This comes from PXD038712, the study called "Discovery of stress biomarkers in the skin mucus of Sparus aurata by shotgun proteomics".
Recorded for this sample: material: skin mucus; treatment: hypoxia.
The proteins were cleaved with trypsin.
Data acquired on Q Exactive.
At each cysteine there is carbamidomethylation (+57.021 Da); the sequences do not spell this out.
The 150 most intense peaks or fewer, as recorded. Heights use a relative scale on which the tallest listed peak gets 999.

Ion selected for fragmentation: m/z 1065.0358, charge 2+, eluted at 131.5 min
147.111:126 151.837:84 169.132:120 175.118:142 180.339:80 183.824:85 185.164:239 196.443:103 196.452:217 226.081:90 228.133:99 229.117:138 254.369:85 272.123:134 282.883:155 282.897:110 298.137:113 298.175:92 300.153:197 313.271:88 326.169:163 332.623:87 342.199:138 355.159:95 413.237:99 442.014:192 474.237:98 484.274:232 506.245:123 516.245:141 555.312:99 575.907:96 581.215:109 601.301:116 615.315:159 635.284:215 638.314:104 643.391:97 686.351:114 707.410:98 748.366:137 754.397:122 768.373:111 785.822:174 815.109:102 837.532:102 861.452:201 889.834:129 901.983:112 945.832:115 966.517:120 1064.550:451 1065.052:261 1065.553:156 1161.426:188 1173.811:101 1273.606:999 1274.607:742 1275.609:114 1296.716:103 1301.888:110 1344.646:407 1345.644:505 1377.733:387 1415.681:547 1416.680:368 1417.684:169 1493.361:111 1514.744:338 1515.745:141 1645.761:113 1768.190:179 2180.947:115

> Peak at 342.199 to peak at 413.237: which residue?
Difference 71.038, in line with alanine (A) (residue mass 71.037).

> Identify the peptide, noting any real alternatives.
* LVEAAMVAAPEADLLEETEK: very high

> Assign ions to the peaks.
147.111 (y1), 185.164 (a2), 272.123 (internal EAA), 298.137 (internal APE), 300.153 (internal VEA), 342.199 (b3), 413.237 (b4), 484.274 (b5), 506.245 (y4), 615.315 (b6), 635.284 (y5), 748.366 (y6), 861.452 (y7), 1273.606 (y11), 1274.607 (y11 iso1), 1275.609 (y11 iso2), 1344.646 (y12), 1345.644 (y12 iso1), 1415.681 (y13), 1416.680 (y13 iso1), 1417.684 (y13 iso2), 1514.744 (y14), 1515.745 (y14 iso1)

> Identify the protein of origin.
A-kinase anchoring protein 9 (AKAP9, A0A671W395), residues 1101 to 1120.

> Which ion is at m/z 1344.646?
The identity of the m/z 1344.646 peak is y12: the last 12 residues (APEADLLEETEK), charge 1+.